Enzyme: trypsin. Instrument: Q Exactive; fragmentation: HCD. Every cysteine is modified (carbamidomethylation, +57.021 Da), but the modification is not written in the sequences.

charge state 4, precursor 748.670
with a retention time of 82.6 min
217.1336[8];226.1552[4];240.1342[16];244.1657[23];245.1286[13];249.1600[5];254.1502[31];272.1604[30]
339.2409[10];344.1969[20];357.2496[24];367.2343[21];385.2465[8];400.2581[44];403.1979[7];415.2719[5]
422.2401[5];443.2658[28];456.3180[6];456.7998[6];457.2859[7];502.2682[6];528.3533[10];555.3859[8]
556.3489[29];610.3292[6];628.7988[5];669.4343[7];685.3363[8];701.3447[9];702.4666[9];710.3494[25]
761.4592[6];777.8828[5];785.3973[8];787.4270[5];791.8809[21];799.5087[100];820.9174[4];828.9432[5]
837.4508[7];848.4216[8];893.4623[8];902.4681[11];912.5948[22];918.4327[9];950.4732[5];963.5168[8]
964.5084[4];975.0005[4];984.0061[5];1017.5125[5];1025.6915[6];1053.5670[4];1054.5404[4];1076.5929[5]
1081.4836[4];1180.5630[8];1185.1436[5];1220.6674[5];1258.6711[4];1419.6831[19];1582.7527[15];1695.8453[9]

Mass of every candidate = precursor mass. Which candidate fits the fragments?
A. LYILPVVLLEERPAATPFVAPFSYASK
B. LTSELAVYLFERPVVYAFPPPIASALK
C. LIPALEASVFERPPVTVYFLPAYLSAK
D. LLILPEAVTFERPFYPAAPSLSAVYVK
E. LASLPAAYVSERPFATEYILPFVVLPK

The answer is E. Looking at matched b and y ions, we get 0 for A, 0 for B, 0 for C, 0 for D and 15 for E.

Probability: 0.99
What each peak is: 217.1336 (internal PF-28) | 226.1552 (y2-18) | 240.1342 (internal PAA) | 244.1657 (y2) | 245.1286 (internal PF) | 254.1502 (b3-18) | 272.1604 (b3) | 339.2409 (y3-18) | 344.1969 (internal PFV) | 357.2496 (y3) | 367.2343 (b4-18) | 385.2465 (b4) | 400.2581 (y7^2+) | 403.1979 (internal PAAY) | 443.2658 (internal PFVV) | 456.3180 (y4) | 456.7998 (y8^2+) | 502.2682 (internal PAAYV) | 555.3859 (y5) | 556.3489 (internal PFVVL) | 787.4270 (b8) | 799.5087 (y7) | 828.9432 (b16-18^2+) | 837.4508 (y22^3+) | 893.4623 (b17-18^2+) | 902.4681 (b17^2+) | 912.5948 (y8) | 975.0005 (b18-18^2+) | 984.0061 (b18^2+) | 1258.6711 (b12)